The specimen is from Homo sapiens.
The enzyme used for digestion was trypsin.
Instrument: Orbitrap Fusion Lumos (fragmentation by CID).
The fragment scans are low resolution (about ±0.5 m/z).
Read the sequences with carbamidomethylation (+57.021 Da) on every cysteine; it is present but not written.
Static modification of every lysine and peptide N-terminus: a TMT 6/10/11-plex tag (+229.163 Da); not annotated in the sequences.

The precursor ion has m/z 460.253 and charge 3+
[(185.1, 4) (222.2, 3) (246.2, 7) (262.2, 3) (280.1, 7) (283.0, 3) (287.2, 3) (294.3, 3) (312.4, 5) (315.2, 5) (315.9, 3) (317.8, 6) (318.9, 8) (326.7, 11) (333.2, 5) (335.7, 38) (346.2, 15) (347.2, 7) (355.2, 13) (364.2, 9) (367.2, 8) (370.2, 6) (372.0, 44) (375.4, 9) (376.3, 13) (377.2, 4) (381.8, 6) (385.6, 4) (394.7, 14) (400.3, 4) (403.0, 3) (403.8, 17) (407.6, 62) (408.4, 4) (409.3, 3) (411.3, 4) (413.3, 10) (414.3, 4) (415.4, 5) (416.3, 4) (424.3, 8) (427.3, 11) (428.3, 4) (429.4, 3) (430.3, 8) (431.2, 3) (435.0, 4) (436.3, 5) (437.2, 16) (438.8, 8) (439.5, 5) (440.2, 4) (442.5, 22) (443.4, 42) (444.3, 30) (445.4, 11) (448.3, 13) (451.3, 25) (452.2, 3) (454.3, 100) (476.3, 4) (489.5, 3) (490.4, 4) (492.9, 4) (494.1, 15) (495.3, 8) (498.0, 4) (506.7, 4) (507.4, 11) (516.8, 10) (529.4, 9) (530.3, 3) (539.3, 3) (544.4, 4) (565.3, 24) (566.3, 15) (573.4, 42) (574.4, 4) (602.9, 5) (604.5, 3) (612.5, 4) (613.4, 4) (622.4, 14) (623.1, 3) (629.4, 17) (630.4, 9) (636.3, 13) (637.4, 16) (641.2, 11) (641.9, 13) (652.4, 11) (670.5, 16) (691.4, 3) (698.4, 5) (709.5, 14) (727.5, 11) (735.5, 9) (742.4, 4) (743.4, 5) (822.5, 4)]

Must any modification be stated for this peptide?
No.

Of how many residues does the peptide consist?
11 amino acid residues.

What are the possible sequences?
HSPTGPPGFPR
Confidence: near certain

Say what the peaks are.
476.3,y4
573.4,y5
670.5,y6
335.7,y6(2+)
727.5,y7
364.2,y7(2+)
367.2,b1
454.3,b2
652.4,b4
709.5,b5
355.2,b5(2+)
403.8,b6(2+)
443.4,b7-H2O(2+)
574.4,y5+i

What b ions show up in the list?
b1, b2, b4, b5 and b6.

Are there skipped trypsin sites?
None.